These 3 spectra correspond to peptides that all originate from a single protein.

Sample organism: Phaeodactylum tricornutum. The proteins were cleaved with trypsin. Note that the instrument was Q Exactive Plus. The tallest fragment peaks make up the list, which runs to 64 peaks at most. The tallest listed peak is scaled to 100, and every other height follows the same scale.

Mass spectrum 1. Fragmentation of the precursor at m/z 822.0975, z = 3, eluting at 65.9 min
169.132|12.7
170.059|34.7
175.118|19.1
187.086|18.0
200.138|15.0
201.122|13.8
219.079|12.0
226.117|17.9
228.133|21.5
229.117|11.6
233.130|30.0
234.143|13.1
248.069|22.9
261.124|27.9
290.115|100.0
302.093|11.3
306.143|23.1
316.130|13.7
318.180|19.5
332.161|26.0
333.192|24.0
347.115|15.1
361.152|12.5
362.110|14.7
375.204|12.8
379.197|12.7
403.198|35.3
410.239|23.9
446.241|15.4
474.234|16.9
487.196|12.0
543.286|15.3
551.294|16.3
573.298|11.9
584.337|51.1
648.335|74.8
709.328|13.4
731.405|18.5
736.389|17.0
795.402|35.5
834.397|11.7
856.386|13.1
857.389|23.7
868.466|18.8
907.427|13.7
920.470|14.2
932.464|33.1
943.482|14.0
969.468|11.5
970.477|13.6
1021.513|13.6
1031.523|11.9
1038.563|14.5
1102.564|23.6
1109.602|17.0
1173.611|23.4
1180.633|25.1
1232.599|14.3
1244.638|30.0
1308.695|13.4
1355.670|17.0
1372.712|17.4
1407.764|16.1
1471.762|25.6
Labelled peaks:
* 234.14 = y2+
* 648.34 = y6+
* 795.40 = y7+
* 932.46 = y8+
* 1102.56 = y10+
* 1173.61 = y11+
* 1244.64 = y12+
* 1471.76 = y14+
* 736.39 = y14++
* 290.12 = b3+
* 403.20 = b4+
* 474.23 = b5+
* 584.34 = y6-CH4SO+
* 731.41 = y7-CH4SO+
* 868.47 = y8-CH4SO+
* 1038.56 = y10-CH4SO+
* 1109.60 = y11-CH4SO+
* 1180.63 = y12-CH4SO+
* 1308.70 = y13-CH4SO+
* 1355.67 = y13-NH3+
* 1407.76 = y14-CH4SO+
* 226.12 = b3-CH4SO+
* 410.24 = b5-CH4SO+
* 375.20 = a4+
* 446.24 = a5+
* 306.14 = TGF internal
* 318.18 = GFI internal
* 332.16 = AM(ox)L internal
Likeliest peptide: AAM(ox)LATTGFIVQAAGIHFPGM(ox)LSK (confident, 98%)

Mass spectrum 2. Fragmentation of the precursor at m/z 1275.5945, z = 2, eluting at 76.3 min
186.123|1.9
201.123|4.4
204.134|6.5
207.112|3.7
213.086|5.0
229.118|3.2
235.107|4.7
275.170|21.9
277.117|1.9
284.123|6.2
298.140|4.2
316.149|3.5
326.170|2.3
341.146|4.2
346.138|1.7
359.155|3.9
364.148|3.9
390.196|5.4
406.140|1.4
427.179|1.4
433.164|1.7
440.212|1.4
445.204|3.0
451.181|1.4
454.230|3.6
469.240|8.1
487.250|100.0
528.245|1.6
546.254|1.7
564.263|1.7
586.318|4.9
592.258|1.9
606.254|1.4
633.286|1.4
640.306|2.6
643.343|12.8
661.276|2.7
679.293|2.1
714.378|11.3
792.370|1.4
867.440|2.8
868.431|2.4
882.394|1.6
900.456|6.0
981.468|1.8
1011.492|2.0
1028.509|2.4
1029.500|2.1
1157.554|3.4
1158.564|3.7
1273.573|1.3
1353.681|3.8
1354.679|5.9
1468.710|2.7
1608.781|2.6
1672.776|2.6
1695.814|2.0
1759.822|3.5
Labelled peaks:
* 204.13 = y2+
* 275.17 = y3+
* 390.20 = y4+
* 487.25 = y5+
* 586.32 = y6+
* 643.34 = y7+
* 714.38 = y8+
* 900.46 = y9+
* 1028.51 = y10+
* 1157.55 = y11+
* 1353.68 = y13+
* 229.12 = b2+
* 316.15 = b3+
* 592.26 = b5+
* 679.29 = b6+
* 792.37 = b7+
* 186.12 = y2-H2O+
* 469.24 = y5-H2O+
* 1011.49 = y10-NH3+
* 298.14 = b3-H2O+
* 445.20 = b4-H2O+
* 661.28 = b6-H2O+
* 201.12 = a2+
* 564.26 = a5+
* 207.11 = SF-CO internal
* 213.09 = PD internal
* 235.11 = SF internal
* 277.12 = FE internal
* 284.12 = PDA internal
* 326.17 = PVE internal
* 341.15 = PDAG internal
* 346.14 = SFE-H2O internal
* 364.15 = SFE internal
* 406.14 = SGM(ox)N internal
* 440.21 = NPVE internal
* 451.18 = SFES internal
* 454.23 = PVEQ internal
* 640.31 = PVEQW internal
* 1158.56 = y11+ iso1
* 1354.68 = y13+ iso1
Likeliest peptide: DISFESLSGM(ox)NPVEQWAGVPDAGK (confident, 99%)

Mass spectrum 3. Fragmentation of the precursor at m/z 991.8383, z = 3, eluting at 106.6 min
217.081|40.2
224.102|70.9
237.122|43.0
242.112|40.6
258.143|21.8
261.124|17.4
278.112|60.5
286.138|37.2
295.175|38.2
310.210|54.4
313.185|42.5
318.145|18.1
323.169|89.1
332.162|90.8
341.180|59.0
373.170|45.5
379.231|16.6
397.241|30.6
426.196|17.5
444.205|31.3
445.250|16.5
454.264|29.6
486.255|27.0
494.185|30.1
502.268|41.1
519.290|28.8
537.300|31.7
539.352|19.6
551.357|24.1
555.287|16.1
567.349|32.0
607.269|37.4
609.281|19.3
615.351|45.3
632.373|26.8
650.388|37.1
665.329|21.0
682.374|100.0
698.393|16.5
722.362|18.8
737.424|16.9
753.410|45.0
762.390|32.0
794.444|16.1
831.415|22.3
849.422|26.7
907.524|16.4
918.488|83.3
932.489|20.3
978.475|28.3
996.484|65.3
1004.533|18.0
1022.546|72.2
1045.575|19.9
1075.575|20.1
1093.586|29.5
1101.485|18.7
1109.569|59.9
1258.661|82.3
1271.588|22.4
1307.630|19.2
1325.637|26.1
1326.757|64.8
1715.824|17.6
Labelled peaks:
* 237.12 = y2+
* 609.28 = y6+
* 722.36 = y7+
* 918.49 = y9+
* 1258.66 = y13+
* 332.16 = b3+
* 445.25 = b4+
* 502.27 = b5+
* 615.35 = b6+
* 762.39 = b7+
* 849.42 = b8+
* 996.48 = b9+
* 1109.57 = b10+
* 1325.64 = b12+
* 1715.82 = b15+
* 831.42 = b8-H2O+
* 932.49 = b9-CH4SO+
* 978.48 = b9-H2O+
* 1045.58 = b10-CH4SO+
* 1307.63 = b12-H2O+
* 224.10 = PGS-H2O internal
* 242.11 = PGS internal
* 258.14 = LSG internal
* 286.14 = GLD internal
* 310.21 = PVL internal
* 318.15 = M(ox)IG internal
* 341.18 = PGSV internal
* 373.17 = SGLD internal
* 397.24 = PVLS internal
* 454.26 = PVLSG internal
* 494.19 = SEYN internal
* 537.30 = PGSVPV internal
* 567.35 = PVLSGL internal
Likeliest peptide: LAM(ox)IGIM(ox)SFISEYNIPGSVPVLSGLDAF (confident, 99%)

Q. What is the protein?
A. Protein fucoxanthin chlorophyll a/c protein (Lhcf16, B7FV42).

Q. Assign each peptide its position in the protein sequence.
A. AAMLATTGFIVQAAGIHFPGMLSK (74-97), DISFESLSGMNPVEQWAGVPDAGK (98-121), LAMIGIMSFISEYNIPGSVPVLSGLDAF (179-206).

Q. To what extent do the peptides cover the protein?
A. 76 of 206 residues, which is 37%.